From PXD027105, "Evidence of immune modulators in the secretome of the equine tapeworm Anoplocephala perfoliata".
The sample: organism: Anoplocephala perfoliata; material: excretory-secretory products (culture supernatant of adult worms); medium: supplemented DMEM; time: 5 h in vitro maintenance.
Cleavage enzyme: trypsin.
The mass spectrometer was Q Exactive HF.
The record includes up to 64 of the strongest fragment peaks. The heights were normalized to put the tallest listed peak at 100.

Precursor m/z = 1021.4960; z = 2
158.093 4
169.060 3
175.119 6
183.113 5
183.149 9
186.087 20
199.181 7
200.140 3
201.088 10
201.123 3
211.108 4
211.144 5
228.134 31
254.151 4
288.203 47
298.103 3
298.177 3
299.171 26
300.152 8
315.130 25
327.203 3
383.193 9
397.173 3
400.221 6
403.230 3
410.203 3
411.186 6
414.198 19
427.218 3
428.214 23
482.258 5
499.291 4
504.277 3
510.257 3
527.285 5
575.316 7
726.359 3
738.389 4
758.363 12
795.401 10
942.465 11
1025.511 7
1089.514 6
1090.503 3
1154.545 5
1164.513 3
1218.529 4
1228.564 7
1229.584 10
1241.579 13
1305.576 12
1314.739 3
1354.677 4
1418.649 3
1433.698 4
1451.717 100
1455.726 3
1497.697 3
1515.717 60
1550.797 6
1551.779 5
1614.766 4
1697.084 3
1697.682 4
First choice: INAEVPLSEM[Oxidation]FGYATDLR
Confidence: high, 99%
Mods: oxidation on M10
Formula: C90H140N22O30S
Error: -2.5 ppm
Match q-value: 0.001
Assignments:
ion	m/z
y1-NH3	158.09
y1	175.12
int. LS-H2O	183.11
int. PL-CO	183.15
int. NA	186.09
a2	200.14
int. AE	201.09
int. LS	201.12
b2-NH3	211.11
int. PL	211.14
b2	228.13
y2	288.20
int. PLS	298.18
b3	299.17
int. NAE	315.13
a4	400.22
y3	403.23
b4-H2O	410.20
b4-NH3	411.19
int. NAEV	414.20
int. PLSE	427.22
b4	428.21
a5	499.29
y4	504.28
b5-NH3	510.26
b5	527.29
y5	575.32
y13-CH4SO++	726.36
y13++	758.36
y7	795.40
y8	942.47
y9-CH4SO	1025.51
y9	1089.51
y10-CH4SO	1154.55
b11-H2O	1229.58
y11-CH4SO	1241.58
y11	1305.58
y12	1418.65
y13-CH4SO	1451.72
y13-H2O	1497.70
y13	1515.72
y14	1614.77